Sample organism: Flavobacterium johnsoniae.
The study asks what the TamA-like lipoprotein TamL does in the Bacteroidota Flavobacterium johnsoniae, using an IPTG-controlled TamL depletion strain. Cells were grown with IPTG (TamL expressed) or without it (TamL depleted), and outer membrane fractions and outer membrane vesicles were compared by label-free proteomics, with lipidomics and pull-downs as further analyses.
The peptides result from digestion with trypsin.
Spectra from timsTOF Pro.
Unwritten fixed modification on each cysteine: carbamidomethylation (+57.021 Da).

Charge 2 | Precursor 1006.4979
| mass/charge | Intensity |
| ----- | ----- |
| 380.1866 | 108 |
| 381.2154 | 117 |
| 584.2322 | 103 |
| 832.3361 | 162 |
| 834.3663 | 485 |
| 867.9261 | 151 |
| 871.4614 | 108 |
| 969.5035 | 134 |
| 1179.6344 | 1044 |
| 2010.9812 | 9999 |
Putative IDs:
- EEAAEGVLMLTN[+0.9840]MLKYAK, tentative, 50%
Observed mass: 2010.981 Da
Peak identities:
m/z 381.22: y3
m/z 969.50: y8